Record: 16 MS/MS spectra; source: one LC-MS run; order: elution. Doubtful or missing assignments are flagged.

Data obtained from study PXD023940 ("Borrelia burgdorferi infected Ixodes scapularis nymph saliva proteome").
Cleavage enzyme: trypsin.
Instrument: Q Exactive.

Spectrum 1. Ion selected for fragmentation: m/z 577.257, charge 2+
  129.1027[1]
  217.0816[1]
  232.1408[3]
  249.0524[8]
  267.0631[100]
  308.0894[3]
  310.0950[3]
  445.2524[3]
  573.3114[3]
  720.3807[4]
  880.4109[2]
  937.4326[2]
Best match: TN(+0.98)GC(+57.02)FQNVGR (probable, 90%)
Interpreted peaks:
* 217.0816 = b2
* 232.1408 = y2
* 445.2524 = y4
* 573.3114 = y5
* 720.3807 = y6
* 880.4109 = y7
* 937.4326 = y8

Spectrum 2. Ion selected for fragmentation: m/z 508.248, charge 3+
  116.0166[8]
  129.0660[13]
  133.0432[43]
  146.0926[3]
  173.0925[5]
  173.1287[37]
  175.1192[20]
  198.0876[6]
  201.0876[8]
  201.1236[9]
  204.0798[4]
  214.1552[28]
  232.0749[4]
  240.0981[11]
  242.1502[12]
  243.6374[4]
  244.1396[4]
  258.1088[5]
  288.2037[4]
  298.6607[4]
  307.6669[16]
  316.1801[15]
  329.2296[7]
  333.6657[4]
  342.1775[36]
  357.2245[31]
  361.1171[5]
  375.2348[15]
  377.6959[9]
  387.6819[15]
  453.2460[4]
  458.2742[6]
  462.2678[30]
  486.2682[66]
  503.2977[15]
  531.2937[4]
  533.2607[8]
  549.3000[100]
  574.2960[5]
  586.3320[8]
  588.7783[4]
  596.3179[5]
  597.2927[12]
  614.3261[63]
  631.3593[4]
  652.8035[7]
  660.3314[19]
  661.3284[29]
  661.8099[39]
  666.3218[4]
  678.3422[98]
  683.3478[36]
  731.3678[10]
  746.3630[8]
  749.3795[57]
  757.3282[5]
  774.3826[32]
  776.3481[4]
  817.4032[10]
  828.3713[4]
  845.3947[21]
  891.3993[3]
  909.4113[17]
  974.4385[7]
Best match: RSIEQC(+57.02)AESSSLR (confident, 99%)
Interpreted peaks:
* 133.0432 = imm(C(cam))
* 173.0925 = AE-CO internal
* 173.1287 = SI-CO internal
* 175.1192 = y1
* 201.0876 = AE internal
* 201.1236 = SI internal
* 204.0798 = C(+57.02)A-CO internal
* 232.0749 = C(+57.02)A internal
* 240.0981 = EQ-H2O internal
* 243.6374 = b4++
* 244.1396 = b2
* 258.1088 = EQ internal
* 288.2037 = y2
* 298.6607 = b5-H2O++
* 307.6669 = b5++
* 329.2296 = a3
* 357.2245 = b3
* 361.1171 = C(+57.02)AE internal
* 375.2348 = y3
* 387.6819 = b6++
* 458.2742 = a4
* 462.2678 = y4
* 486.2682 = b4
* 531.2937 = y5-H2O
* 549.3000 = y5
* 586.3320 = a5
* 596.3179 = b5-H2O
* 614.3261 = b5
* 660.3314 = y6-H2O
* 678.3422 = y6
* 731.3678 = y7-H2O
* 749.3795 = y7
* 757.3282 = b6-NH3
* 817.4032 = a7
* 828.3713 = b7-NH3
* 845.3947 = b7
* 891.3993 = y8-H2O
* 909.4113 = y8
* 974.4385 = b8

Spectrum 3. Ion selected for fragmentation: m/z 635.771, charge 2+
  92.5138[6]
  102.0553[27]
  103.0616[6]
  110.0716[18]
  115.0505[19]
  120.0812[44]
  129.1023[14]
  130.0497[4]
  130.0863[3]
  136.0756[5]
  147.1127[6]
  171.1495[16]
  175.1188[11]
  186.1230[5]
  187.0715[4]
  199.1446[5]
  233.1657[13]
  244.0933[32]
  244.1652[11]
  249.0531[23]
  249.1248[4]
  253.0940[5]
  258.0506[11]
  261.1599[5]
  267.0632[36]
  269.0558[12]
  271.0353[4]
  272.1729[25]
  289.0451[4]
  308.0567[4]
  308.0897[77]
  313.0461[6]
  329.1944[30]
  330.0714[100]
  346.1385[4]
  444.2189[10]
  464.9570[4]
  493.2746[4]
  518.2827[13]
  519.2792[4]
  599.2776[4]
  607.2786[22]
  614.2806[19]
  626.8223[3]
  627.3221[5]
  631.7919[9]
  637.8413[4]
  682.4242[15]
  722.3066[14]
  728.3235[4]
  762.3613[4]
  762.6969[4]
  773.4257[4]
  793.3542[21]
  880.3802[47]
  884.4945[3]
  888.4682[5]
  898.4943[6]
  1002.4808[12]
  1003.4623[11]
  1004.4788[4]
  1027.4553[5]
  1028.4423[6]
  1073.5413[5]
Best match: GGEFSADYN(+0.98)GPR (confident, 99%)
Interpreted peaks:
* 102.0553 = imm(E)
* 115.0505 = b2
* 120.0812 = imm(F)
* 136.0756 = imm(Y)
* 175.1188 = y1
* 244.0933 = b3
* 272.1729 = y2
* 329.1944 = y3
* 444.2189 = y4
* 607.2786 = y5
* 722.3066 = y6
* 793.3542 = y7
* 880.3802 = y8
* 1027.4553 = y9

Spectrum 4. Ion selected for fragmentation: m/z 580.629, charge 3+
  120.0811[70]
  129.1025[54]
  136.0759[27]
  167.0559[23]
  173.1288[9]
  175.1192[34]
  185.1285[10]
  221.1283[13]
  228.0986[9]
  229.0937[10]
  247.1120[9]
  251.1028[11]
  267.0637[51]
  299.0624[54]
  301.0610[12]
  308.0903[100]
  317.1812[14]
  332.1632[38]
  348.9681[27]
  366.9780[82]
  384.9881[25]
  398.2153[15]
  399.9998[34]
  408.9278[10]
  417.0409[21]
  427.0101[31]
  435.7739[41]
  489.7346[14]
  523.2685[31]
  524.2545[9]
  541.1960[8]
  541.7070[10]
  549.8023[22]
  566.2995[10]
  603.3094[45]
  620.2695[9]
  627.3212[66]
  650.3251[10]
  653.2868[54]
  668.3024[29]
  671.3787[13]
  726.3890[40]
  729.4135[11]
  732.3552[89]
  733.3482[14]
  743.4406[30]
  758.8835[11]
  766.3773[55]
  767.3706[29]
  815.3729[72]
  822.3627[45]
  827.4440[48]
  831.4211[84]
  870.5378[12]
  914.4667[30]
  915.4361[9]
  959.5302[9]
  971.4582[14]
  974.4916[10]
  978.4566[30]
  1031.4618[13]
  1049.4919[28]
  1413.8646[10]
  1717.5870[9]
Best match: TAHDVELFTVTQHNK (confident, 99%)
Interpreted peaks:
* 120.0811 = imm(F)
* 129.1025 = y1-H2O
* 398.2153 = y3
* 523.2685 = y13+++
* 524.2545 = b5
* 627.3212 = y5
* 653.2868 = b6
* 726.3890 = y6
* 766.3773 = b7
* 827.4440 = y7
* 974.4916 = y8

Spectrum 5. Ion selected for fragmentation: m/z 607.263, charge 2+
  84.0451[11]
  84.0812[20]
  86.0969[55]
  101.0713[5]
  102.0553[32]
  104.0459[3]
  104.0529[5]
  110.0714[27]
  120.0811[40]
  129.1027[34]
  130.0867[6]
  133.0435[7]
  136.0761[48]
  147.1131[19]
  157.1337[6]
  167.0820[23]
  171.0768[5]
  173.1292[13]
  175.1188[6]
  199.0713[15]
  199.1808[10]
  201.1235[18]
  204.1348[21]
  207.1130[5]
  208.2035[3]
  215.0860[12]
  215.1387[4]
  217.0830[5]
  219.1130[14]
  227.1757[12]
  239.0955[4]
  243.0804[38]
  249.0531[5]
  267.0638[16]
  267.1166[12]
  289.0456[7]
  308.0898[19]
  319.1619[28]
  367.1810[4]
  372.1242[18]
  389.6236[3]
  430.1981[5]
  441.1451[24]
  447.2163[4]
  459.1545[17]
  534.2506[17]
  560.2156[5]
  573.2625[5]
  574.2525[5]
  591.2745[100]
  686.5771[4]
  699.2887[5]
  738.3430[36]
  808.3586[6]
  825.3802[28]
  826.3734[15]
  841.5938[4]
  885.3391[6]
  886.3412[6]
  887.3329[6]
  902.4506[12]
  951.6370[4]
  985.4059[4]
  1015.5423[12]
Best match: QMESFGSQN(+0.98)GK (confident, 99%)
Interpreted peaks:
* 84.0451 = imm(E-H2O)
* 84.0812 = imm(K-NH3)
* 101.0713 = a1
* 102.0553 = imm(E)
* 104.0529 = imm(M)
* 120.0811 = imm(F)
* 129.1027 = y1-H2O
* 130.0867 = y1-NH3
* 147.1131 = y1
* 199.0713 = ES-H2O internal
* 204.1348 = y2
* 217.0830 = ES internal
* 243.0804 = b2-NH3
* 319.1619 = y3
* 372.1242 = b3-NH3
* 430.1981 = y4-NH3
* 447.2163 = y4
* 459.1545 = b4-NH3
* 534.2506 = y5
* 573.2625 = y6-H2O
* 574.2525 = y6-NH3
* 591.2745 = y6
* 738.3430 = y7
* 825.3802 = y8

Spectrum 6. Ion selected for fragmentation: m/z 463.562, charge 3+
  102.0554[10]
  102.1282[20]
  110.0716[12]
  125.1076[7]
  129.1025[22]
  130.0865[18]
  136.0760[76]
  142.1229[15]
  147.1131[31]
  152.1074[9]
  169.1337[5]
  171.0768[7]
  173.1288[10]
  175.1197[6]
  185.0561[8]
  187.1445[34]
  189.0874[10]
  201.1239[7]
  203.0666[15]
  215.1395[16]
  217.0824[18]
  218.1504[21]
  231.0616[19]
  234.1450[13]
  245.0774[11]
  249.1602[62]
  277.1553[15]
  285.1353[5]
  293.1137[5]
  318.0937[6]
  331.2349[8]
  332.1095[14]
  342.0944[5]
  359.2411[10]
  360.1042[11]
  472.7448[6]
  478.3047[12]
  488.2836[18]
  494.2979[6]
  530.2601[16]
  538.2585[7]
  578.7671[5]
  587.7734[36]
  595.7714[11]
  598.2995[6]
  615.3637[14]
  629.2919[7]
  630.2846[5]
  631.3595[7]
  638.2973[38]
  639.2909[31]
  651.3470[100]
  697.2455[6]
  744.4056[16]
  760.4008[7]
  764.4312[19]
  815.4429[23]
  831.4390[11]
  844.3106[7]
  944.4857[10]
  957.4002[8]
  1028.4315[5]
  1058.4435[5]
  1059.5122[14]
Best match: LTDDEAEHFLAK (likely, 75%)
Interpreted peaks:
* 102.0554 = imm(E)
* 110.0716 = imm(H)
* 129.1025 = y1-H2O
* 130.0865 = y1-NH3
* 147.1131 = y1
* 187.1445 = a2
* 201.1239 = y2-NH3
* 215.1395 = b2
* 218.1504 = y2
* 331.2349 = y3
* 332.1095 = TDD internal
* 342.0944 = DDE-H2O internal
* 360.1042 = DDE internal
* 472.7448 = y8++
* 478.3047 = y4
* 530.2601 = y9++
* 578.7671 = y10-H2O++
* 587.7734 = y10++
* 615.3637 = y5
* 629.2919 = y11-H2O++
* 638.2973 = y11++
* 744.4056 = y6
* 815.4429 = y7
* 944.4857 = y8
* 1058.4435 = b9
* 1059.5122 = y9

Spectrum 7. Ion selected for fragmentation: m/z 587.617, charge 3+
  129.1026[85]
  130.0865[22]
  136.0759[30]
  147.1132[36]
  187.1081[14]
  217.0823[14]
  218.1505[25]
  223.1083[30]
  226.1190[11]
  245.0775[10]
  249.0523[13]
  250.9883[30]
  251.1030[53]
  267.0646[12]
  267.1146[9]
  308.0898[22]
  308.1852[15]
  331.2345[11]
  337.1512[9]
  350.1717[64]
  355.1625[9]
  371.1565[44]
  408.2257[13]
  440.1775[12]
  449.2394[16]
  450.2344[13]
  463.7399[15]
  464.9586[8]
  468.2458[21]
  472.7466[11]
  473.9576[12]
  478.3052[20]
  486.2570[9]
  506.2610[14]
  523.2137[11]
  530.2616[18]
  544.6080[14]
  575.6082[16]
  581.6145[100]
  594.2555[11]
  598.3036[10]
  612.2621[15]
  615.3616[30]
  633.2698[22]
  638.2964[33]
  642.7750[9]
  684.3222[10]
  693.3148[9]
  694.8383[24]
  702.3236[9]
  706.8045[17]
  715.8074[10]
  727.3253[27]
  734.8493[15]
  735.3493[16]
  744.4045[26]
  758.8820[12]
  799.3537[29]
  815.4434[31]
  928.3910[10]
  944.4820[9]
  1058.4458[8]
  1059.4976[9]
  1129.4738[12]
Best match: EDKLTDDEAEHFLAK (likely, 75%)
Interpreted peaks:
* 129.1026 = y1-H2O
* 130.0865 = y1-NH3
* 147.1132 = y1
* 217.0823 = a2
* 218.1505 = y2
* 245.0775 = b2
* 308.1852 = y5++
* 331.2345 = y3
* 355.1625 = b3-H2O
* 408.2257 = y7++
* 463.7399 = y8-H2O++
* 468.2458 = b4-H2O
* 472.7466 = y8++
* 478.3052 = y4
* 486.2570 = b4
* 506.2610 = y13+++
* 530.2616 = y9++
* 581.6145 = parent-H2O+++
* 615.3616 = y5
* 633.2698 = b11-H2O++
* 638.2964 = y11++
* 684.3222 = b6-H2O
* 694.8383 = y12++
* 706.8045 = b12-H2O++
* 715.8074 = b12++
* 744.4045 = y6
* 758.8820 = y13++
* 799.3537 = b7-H2O
* 815.4434 = y7
* 928.3910 = b8-H2O
* 944.4820 = y8

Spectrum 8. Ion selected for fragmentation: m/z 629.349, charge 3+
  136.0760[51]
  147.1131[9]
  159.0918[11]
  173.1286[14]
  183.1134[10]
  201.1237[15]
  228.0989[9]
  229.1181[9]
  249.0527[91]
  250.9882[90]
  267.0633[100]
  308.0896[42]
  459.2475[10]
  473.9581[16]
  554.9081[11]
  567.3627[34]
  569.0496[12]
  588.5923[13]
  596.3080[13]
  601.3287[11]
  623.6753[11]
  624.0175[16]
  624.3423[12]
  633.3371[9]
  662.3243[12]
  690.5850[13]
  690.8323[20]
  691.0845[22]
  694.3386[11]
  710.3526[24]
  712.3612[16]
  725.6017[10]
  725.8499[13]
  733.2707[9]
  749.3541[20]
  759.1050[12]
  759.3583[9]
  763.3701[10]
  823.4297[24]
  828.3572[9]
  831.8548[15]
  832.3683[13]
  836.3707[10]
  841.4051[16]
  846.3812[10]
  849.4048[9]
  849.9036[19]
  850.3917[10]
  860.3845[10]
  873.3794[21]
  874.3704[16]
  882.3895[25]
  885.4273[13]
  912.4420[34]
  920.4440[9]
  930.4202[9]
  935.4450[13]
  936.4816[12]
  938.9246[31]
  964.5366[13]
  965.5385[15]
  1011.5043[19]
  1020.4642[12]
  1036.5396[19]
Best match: RPLSLPWNVLNHHFR (probable, 90%)
Interpreted peaks:
* 159.0918 = imm(W)
* 459.2475 = y3
* 567.3627 = b5
* 596.3080 = y4
* 623.6753 = parent-NH3+++
* 710.3526 = y5
* 823.4297 = y6
* 964.5366 = b8
* 965.5385 = b8 isotope
* 1036.5396 = y8

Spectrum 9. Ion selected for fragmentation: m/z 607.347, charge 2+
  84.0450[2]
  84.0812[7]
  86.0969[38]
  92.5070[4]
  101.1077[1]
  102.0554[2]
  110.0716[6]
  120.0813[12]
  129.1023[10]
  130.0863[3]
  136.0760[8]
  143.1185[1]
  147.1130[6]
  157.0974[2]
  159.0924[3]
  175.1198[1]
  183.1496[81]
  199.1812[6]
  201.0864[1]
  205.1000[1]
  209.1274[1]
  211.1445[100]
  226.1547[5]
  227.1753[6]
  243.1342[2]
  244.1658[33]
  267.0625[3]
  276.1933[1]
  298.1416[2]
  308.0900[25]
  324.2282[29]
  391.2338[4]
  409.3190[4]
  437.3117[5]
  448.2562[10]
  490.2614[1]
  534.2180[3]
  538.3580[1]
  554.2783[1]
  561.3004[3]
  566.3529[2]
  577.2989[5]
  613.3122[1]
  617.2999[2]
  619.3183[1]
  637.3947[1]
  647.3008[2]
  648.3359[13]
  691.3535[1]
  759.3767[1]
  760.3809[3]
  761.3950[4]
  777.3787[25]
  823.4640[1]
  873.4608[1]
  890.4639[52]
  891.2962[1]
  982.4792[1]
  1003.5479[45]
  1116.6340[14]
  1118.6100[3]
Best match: PLIIEAEGFPK (confident, 99%)
Interpreted peaks:
* 84.0450 = imm(E-H2O)
* 84.0812 = imm(K-NH3)
* 86.0969 = imm(L/I)
* 101.1077 = imm(K)
* 102.0554 = imm(E)
* 120.0813 = imm(F)
* 129.1023 = y1-H2O
* 130.0863 = y1-NH3
* 147.1130 = y1
* 183.1496 = a2
* 199.1812 = LI-CO internal
* 201.0864 = EA internal
* 211.1445 = b2
* 226.1547 = y2-H2O
* 227.1753 = LI internal
* 243.1342 = IE internal
* 244.1658 = y2
* 324.2282 = b3
* 391.2338 = y3
* 409.3190 = a4
* 437.3117 = b4
* 448.2562 = y4
* 538.3580 = a5
* 566.3529 = b5
* 577.2989 = y5
* 637.3947 = b6
* 648.3359 = y6
* 777.3787 = y7
* 823.4640 = b8
* 890.4639 = y8
* 1003.5479 = y9
* 1116.6340 = y10

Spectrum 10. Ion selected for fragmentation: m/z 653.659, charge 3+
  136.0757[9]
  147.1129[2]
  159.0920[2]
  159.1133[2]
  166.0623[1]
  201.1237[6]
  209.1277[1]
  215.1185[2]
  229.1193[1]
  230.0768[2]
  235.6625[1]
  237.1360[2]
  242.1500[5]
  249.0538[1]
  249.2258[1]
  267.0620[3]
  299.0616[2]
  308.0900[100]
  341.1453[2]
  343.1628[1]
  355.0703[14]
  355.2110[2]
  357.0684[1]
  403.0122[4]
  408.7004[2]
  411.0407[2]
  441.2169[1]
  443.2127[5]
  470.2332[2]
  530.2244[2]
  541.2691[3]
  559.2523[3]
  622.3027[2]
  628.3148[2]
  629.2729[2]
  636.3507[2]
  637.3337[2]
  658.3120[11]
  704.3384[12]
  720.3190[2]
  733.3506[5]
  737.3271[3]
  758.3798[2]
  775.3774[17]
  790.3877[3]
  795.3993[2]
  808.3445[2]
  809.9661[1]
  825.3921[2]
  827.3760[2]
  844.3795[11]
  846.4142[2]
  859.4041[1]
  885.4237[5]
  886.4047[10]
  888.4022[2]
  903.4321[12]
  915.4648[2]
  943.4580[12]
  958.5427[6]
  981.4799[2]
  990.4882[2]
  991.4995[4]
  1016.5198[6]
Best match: (+27.99)-SGLKEDWVLQAYADHAK (likely, 80%)
Interpreted peaks:
* 136.0757 = imm(Y)
* 147.1129 = y1
* 159.0920 = imm(W)
* 201.1237 = y2-NH3
* 355.2110 = y3
* 443.2127 = y8-H2O++
* 470.2332 = y4
* 530.2244 = EDWV internal
* 541.2691 = y5
* 559.2523 = KEDW internal
* 628.3148 = b11++
* 658.3120 = b6
* 704.3384 = y6
* 775.3774 = y7
* 844.3795 = b7
* 885.4237 = y8-H2O
* 886.4047 = y8-NH3
* 903.4321 = y8
* 915.4648 = a8
* 943.4580 = b8
* 1016.5198 = y9

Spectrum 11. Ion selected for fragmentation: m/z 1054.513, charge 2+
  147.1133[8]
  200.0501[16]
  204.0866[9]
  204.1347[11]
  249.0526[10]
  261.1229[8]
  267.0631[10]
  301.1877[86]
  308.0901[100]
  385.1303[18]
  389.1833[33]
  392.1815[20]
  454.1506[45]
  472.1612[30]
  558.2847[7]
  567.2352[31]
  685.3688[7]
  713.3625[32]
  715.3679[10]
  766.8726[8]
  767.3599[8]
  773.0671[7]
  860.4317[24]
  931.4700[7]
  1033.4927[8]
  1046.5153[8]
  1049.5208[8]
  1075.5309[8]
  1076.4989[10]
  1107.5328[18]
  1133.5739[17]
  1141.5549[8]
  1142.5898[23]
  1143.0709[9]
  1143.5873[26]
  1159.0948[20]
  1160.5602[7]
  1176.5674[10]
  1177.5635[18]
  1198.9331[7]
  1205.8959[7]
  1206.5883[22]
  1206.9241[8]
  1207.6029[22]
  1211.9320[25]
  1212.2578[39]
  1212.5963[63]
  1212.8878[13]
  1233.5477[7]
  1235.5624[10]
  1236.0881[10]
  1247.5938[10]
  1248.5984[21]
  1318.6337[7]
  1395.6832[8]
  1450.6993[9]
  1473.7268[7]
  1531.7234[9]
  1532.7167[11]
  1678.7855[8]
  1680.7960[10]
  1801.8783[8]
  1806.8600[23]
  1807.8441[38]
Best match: YLDLAHFATSSWSAQQ(+0.98)PGK (likely, 65%); YLDLAHFATSSWSAQQPGK via the M+1 peak (unlikely, 30%)
Interpreted peaks for the leading candidate:
* 147.1133 = y1
* 204.1347 = y2
* 301.1877 = y3
* 392.1815 = b3
* 558.2847 = y5
* 685.3688 = a6
* 713.3625 = b6
* 766.8726 = y14++
* 860.4317 = b7
* 931.4700 = b8
* 1076.4989 = y10
* 1177.5635 = y11
* 1206.5883 = b11
* 1248.5984 = y12
* 1532.7167 = y14
* 1678.7855 = b15
* 1807.8441 = b16

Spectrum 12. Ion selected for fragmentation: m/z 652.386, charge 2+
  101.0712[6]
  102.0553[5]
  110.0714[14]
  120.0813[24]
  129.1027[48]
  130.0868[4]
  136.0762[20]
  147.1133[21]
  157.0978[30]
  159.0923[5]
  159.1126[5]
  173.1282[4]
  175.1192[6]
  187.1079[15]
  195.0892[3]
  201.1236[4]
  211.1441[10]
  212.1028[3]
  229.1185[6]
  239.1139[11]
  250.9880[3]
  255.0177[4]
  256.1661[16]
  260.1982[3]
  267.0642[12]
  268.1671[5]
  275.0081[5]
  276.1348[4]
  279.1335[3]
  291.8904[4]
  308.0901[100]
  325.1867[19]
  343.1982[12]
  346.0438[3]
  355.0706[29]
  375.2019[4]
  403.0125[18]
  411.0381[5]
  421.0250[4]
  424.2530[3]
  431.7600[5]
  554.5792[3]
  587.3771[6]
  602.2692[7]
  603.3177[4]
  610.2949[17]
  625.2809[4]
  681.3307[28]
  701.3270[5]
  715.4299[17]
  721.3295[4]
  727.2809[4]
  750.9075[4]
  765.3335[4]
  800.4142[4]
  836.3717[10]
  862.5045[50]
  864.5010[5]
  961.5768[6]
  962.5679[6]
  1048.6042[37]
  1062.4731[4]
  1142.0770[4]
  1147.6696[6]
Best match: GVVSVFQLDLVK (likely, 75%)
Interpreted peaks:
* 101.0712 = imm(Q)
* 120.0813 = imm(F)
* 129.1027 = a2
* 130.0868 = y1-NH3
* 147.1133 = y1
* 157.0978 = b2
* 159.1126 = VS-CO internal
* 187.1079 = VS internal
* 201.1236 = LD-CO internal
* 229.1185 = LD internal
* 256.1661 = b3
* 276.1348 = FQ internal
* 325.1867 = b4-H2O
* 343.1982 = b4
* 375.2019 = VFQ internal
* 424.2530 = b5-H2O
* 431.7600 = y7++
* 587.3771 = y5
* 715.4299 = y6
* 862.5045 = y7
* 961.5768 = y8
* 1048.6042 = y9
* 1147.6696 = y10

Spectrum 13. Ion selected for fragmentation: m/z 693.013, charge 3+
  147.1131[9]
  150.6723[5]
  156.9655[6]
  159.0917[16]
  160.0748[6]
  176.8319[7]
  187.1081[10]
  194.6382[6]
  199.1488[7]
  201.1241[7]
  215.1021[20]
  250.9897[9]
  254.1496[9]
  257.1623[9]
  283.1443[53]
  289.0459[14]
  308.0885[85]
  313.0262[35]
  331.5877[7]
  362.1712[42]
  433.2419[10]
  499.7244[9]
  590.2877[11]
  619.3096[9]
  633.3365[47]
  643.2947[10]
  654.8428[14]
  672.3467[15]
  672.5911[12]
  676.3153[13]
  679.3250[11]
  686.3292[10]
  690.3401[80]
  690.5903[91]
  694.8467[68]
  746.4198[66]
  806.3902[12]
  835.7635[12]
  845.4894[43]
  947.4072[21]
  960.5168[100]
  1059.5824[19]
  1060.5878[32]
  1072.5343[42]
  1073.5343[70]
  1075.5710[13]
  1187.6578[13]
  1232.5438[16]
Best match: VDFVEN(+0.98)GQGAVDVINSWVK (probable, 85%)
Interpreted peaks:
* 147.1131 = y1
* 159.0917 = imm(W)
* 187.1081 = a2
* 215.1021 = b2
* 362.1712 = b3
* 590.2877 = b5
* 633.3365 = y5
* 746.4198 = y6
* 845.4894 = y7
* 947.4072 = b9
* 960.5168 = y8
* 1059.5824 = y9
* 1232.5438 = b12

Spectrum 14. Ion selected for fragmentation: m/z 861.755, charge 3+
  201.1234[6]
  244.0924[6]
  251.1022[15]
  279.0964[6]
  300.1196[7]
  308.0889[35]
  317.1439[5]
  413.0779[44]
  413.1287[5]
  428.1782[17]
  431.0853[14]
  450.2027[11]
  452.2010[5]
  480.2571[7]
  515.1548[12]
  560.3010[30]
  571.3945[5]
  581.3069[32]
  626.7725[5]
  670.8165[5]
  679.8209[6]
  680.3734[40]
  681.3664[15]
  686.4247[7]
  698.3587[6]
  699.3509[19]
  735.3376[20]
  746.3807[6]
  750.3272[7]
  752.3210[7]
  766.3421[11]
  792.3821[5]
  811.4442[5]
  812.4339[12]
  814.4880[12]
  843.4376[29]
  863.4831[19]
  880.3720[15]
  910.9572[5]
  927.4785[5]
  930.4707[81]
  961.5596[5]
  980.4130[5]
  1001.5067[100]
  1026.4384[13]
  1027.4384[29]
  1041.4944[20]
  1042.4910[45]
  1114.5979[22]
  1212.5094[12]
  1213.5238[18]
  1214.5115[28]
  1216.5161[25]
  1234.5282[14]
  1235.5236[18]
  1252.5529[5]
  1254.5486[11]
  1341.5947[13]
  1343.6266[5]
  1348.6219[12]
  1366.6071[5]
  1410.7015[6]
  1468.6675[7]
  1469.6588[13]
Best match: YIGHN(+0.98)IIDDPSDQLASYVTSAFR (probable, 90%)
Interpreted peaks:
* 201.1234 = VT internal
* 244.0924 = DQ internal
* 251.1022 = SY internal
* 300.1196 = DPS internal
* 428.1782 = PSDQ internal
* 480.2571 = y4
* 581.3069 = y5
* 680.3734 = y6
* 699.3509 = b6
* 735.3376 = b13++
* 812.4339 = b7
* 843.4376 = y7
* 930.4707 = y8
* 1001.5067 = y9
* 1042.4910 = b9
* 1114.5979 = y10
* 1341.5947 = b12
* 1469.6588 = b13

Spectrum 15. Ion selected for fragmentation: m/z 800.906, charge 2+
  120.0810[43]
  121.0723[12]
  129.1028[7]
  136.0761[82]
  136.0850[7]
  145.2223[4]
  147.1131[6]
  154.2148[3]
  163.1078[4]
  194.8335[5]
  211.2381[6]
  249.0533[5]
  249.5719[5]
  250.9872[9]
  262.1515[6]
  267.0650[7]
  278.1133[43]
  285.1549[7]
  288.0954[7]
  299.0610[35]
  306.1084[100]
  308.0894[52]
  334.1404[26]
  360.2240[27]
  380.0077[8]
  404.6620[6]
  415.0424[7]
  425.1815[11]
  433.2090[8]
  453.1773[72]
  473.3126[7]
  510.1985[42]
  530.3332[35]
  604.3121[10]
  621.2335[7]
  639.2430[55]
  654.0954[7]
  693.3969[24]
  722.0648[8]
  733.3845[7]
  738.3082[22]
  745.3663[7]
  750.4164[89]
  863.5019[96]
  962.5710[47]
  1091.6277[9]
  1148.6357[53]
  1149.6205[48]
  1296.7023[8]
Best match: (+27.99)-NYFGEVLGYGLNVK (probable, 90%)
Interpreted peaks:
* 120.0810 = imm(F)
* 129.1028 = y1-H2O
* 136.0761 = imm(Y)
* 147.1131 = y1
* 278.1133 = a2
* 285.1549 = GLN internal
* 288.0954 = b2-H2O
* 306.1084 = b2
* 334.1404 = FGE internal
* 360.2240 = y3
* 425.1815 = a3
* 433.2090 = FGEV internal
* 453.1773 = b3
* 473.3126 = y4
* 510.1985 = b4
* 530.3332 = y5
* 621.2335 = b5-H2O
* 639.2430 = b5
* 693.3969 = y6
* 733.3845 = y7-NH3
* 738.3082 = b6
* 750.4164 = y7
* 863.5019 = y8
* 962.5710 = y9
* 1091.6277 = y10
* 1148.6357 = y11

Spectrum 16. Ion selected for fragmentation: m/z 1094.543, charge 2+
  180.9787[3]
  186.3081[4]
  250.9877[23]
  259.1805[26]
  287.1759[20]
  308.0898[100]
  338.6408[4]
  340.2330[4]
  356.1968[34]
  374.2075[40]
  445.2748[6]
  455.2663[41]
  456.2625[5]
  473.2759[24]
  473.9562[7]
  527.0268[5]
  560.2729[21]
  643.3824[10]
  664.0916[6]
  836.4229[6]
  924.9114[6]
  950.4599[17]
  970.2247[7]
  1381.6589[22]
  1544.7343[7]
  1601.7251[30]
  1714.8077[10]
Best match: C(+57.02)DLEDERVVGKDQGINLAR via the M+1 peak (possible, 55%)
Interpreted peaks:
* 456.2625 = y4-NH3
* 473.2759 = y4
* 643.3824 = y6
* 1601.7251 = b14
* 1714.8077 = b15